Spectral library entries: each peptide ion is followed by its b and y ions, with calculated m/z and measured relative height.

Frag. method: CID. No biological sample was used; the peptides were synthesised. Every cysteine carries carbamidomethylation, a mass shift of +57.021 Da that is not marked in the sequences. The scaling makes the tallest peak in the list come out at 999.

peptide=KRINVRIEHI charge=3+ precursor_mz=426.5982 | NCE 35
132.102 32 y1+
143.105 1 b2++
256.147 2 y4++
256.669 2 b4++
269.161 17 y2+
285.203 3 b2+
334.198 2 y5++
384.254 32 b6++
398.203 16 y3+
398.287 16 b3+
440.754 10 y7++
440.796 10 b7++
497.296 48 y8++
505.317 277 b8++
511.287 6 y4+
512.330 4 b4+
573.846 999 b9++
611.399 1 b5+
667.389 2 y5+
766.457 1 y6+
767.500 1 b6+
880.500 2 y7+
880.584 2 b7+
993.584 1 y8+
1009.627 1 b8+

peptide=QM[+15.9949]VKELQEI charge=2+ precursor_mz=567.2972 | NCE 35
252.136 7 b4++
261.145 209 y2+
276.101 84 b2+
373.199 36 b6++
375.170 57 b3+
380.216 7 y6++
389.203 212 y3+
429.750 42 y7++
437.229 96 b7++
501.750 999 b8++
503.265 83 b4+
503.268 83 y8++
631.330 97 y5+
632.307 44 b5+
745.391 123 b6+
759.425 320 y6+
858.493 220 y7+
873.450 263 b7+
1002.492 29 b8+
1005.529 8 y8+

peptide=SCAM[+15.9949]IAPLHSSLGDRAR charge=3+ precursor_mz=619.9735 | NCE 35
175.119 2 y1+
201.632 11 y3++
246.156 7 y2+
248.070 71 b2+
259.146 3 y4++
287.656 7 y5++
319.107 51 b3+
344.198 7 y6++
402.257 29 y3+
431.230 19 y8++
466.142 87 b4+
499.233 28 b9++
499.760 28 y9++
517.284 41 y4+
542.749 29 b10++
556.302 63 y10++
574.306 37 y5+
579.227 90 b5+
586.265 77 b11++
604.828 329 y11++
640.347 556 y12++
650.264 46 b6+
671.318 15 b13++
687.390 23 y6+
696.889 426 y13++
728.832 31 b14++
747.316 22 b7+
770.407 390 y14++
774.422 76 y7+
805.925 999 y15++
806.882 259 b15++
860.400 9 b8+
861.454 6 y8+
997.459 9 b9+
998.513 6 y9+
1084.491 3 b10+
1111.597 6 y10+
1171.523 1 b11+
1208.649 1 y11+
1279.687 1 y12+
1284.608 1 b12+
1456.656 8 b14+

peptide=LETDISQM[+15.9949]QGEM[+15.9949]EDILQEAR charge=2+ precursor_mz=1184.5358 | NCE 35
344.182 5 b3+
375.199 195 y3+
459.209 82 b4+
503.257 480 y4+
572.293 127 b5+
616.341 925 y5+
625.290 3 y10++
659.325 42 b6+
729.425 355 y6+
787.383 82 b7+
791.348 47 y13++
844.452 410 y7+
855.377 55 y14++
898.893 295 y15++
934.419 135 b8+
955.435 297 y16++
973.495 321 y8+
1012.949 82 y17++
1062.477 238 b9+
1063.472 442 y18++
1119.499 72 b10+
1120.530 690 y9+
1127.994 27 y19++
1248.541 144 b11+
1249.573 274 y10+
1306.594 999 y11+
1395.577 95 b12+
1434.653 430 y12+
1524.619 140 b13+
1581.688 577 y13+
1639.646 150 b14+
1709.747 153 y14+
1752.730 340 b15+
1796.779 711 y15+
1865.814 197 b16+
1909.863 20 y16+
1993.873 168 b17+

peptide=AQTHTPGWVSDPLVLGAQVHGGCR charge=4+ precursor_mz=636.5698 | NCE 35
200.103 10 b2+
225.100 1 y4++
229.111 2 y6+++
271.798 1 y7+++
301.151 2 b3+
318.659 2 b6++
335.150 1 y2+
343.164 2 y6++
347.169 7 b7++
352.179 1 y10+++
385.201 2 y11+++
392.171 5 y3+
407.193 8 y7++
438.210 6 b4+
440.209 130 b8++
442.711 30 y8++
449.193 26 y4+
455.247 589 y13+++
471.222 350 y9++
489.743 322 b9++
493.589 80 y14+++
522.600 40 y15+++
527.764 256 y10++
533.259 102 b10++
539.257 24 b5+
555.623 97 y16+++
577.298 164 y11++
586.251 26 y5+
590.773 461 b11++
617.649 41 y17+++
682.367 999 y13++
685.320 16 y6+
693.331 27 b7+
695.841 56 b13++
699.029 6 b20+++
718.036 10 b21+++
739.880 242 y14++
745.375 102 b14++
748.376 6 y21+++
783.396 922 y15++
790.387 5 b23+++
801.917 144 b15++
813.378 6 y7+
824.745 10 y23+++
830.428 26 b16++
832.930 172 y16++
879.411 108 b8+
884.416 8 y8+
941.437 9 y9+
954.481 4 y18++
978.479 63 b9+
979.510 36 b19++
1003.007 1 y19++
1054.521 4 y10+
1065.511 22 b10+
1076.550 1 b21++
1122.061 1 y21++
1153.589 1 y11+
1180.538 86 b11+

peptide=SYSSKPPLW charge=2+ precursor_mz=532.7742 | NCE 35
205.097 145 y1+
251.103 376 b2+
277.134 4 b5++
318.181 12 y2+
320.694 4 y5++
338.135 77 b3+
364.211 4 y6++
374.187 5 b7++
407.727 64 y7++
415.234 14 y3+
425.167 34 b4+
489.258 23 y8++
512.287 182 y4+
553.262 88 b5+
640.382 80 y5+
650.314 7 b6+
727.414 166 y6+
747.367 7 b7+
814.446 999 y7+
860.451 175 b8+
977.509 1 y8+

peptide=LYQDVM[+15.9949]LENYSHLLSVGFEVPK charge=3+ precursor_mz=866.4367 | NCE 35
244.166 5 y2+
277.155 47 b2+
310.176 4 y5++
343.234 168 y3+
388.221 7 y7++
405.213 50 b3+
472.277 27 y4+
488.279 12 y9++
520.240 36 b4+
613.351 47 y11++
619.309 134 b5+
619.345 134 y5+
656.867 85 y12++
676.366 363 y6+
738.398 84 y13++
755.338 132 b12++
766.344 75 b6+
775.435 141 y7+
795.420 251 y14++
811.880 170 b13++
879.428 36 b7+
911.938 59 b15++
916.483 286 y16++
961.472 65 b16++
975.551 144 y9+
989.983 765 b17++
990.001 765 y17++
1008.471 69 b8+
1039.535 302 y18++
1063.517 38 b18++
1088.635 83 y10+
1097.048 749 y19++
1122.514 30 b9+
1128.038 77 b19++
1161.078 999 y20++
1177.572 220 b20++
1226.099 57 b21++
1242.609 74 y21++
1285.577 77 b10+
1312.726 8 y12+
1372.609 23 b11+
1475.789 24 y13+
1509.668 11 b12+
1589.832 2 y14+
1622.752 32 b13+
1735.836 8 b14+

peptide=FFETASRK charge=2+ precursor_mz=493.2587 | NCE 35
147.113 8 y1+
231.145 16 y4++
281.669 8 y5++
295.144 393 b2+
303.214 20 y2+
346.190 168 y6++
390.246 141 y3+
419.725 309 y7++
424.187 124 b3+
461.283 245 y4+
525.234 49 b4+
562.331 560 y5+
596.271 23 b5+
683.304 4 b6+
691.373 999 y6+
838.442 59 y7+
839.405 104 b7+

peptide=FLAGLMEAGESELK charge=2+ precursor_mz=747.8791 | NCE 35
260.197 57 y2+
261.160 123 b2+
332.197 72 b3+
367.190 2 y7++
389.218 146 b4+
389.239 146 y3+
476.271 216 y4+
497.232 11 y9++
502.302 265 b5+
553.774 10 y10++
582.284 7 y11++
605.314 168 y5+
617.803 150 y12++
633.343 195 b6+
662.336 527 y6+
674.345 45 y13++
733.373 402 y7+
762.385 96 b7+
833.423 220 b8+
862.415 596 y8+
890.444 54 b9+
993.456 999 y9+
1019.487 123 b10+
1106.519 165 b11+
1106.540 165 y10+
1163.561 320 y11+
1234.598 413 y12+
1235.561 370 b12+
1347.682 8 y13+
1348.645 86 b13+

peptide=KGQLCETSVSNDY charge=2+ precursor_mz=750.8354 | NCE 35
297.108 110 y2+
314.182 11 b3+
409.197 3 b7++
411.151 38 y3+
427.266 48 b4+
498.183 262 y4+
502.247 7 b9++
545.763 32 b10++
587.297 109 b5+
597.251 75 y5+
602.785 47 b11++
660.298 779 b12++
684.284 138 y6+
716.340 130 b6+
785.331 40 y7+
817.387 186 b7+
904.419 150 b8+
914.374 39 y8+
1003.488 999 b9+
1074.404 80 y9+
1090.520 147 b10+
1187.489 31 y10+
1204.563 114 b11+
1315.547 2 y11+
1319.590 21 b12+
1372.568 4 y12+

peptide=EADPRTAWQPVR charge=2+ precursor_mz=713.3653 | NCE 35
274.187 1 y2+
316.114 1 b3+
371.180 4 b7++
371.240 4 y3+
413.167 1 b4+
429.235 1 y7++
464.220 1 b8++
499.299 4 y4+
507.286 1 y8++
528.249 1 b9++
555.812 999 y9++
569.268 2 b5+
613.325 5 y10++
626.309 3 b11++
648.844 16 y11++
670.315 3 b6+
685.378 155 y5+
741.353 3 b7+
756.415 3 y6+
857.463 10 y7+
927.432 1 b8+
1013.564 1 y8+
1055.490 3 b9+
1110.617 1 y9+
1152.543 1 b10+
1225.644 1 y10+
1251.612 4 b11+
1296.681 1 y11+